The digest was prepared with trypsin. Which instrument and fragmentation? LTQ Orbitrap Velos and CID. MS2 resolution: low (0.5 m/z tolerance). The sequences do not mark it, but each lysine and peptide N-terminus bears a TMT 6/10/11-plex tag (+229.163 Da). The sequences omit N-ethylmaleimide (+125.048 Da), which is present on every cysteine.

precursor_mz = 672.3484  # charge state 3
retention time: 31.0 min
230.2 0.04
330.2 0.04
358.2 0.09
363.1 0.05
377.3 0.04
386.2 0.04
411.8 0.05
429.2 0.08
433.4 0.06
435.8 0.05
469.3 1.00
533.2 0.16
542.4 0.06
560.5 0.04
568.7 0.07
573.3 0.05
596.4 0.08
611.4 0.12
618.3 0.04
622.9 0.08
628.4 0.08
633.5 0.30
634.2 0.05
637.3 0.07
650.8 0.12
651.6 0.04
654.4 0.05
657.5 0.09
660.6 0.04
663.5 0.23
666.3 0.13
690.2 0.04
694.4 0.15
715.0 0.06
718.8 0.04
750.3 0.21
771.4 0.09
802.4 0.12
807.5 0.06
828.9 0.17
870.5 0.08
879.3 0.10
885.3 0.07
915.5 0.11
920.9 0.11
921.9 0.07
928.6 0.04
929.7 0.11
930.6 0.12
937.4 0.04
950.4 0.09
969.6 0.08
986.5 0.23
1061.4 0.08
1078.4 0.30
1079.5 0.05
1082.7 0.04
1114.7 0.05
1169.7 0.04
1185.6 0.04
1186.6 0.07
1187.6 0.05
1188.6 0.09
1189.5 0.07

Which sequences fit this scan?
RELPPDQAEYCIAR
Match probability: 99%

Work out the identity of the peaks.
469.3  b6^2+
1078.4  y8
633.5  b9^2+
750.3  y5
828.9  b11^2+
533.2  b7^2+
694.4  y11^2+
666.3  parent-H2O^3+
611.4  b3-NH3
920.9  b13^2+
879.3  y6
950.4  y7
358.2  a1
628.4  b3
1061.4  y8-NH3
885.3  b12^2+
715.0  b10^2+
411.8  b5^2+
363.1  b4^2+
1079.5  y8 isotope
937.4  b6
386.2  b1

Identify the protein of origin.
Alpha-actinin-1 (Actn1, Q7TPR4), residues 850 to 863 (shared; other genes: 1).

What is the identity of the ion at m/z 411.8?
m/z 411.8 corresponds to b5^2+, i.e. the first 5 residues (RELPP), charge 2+.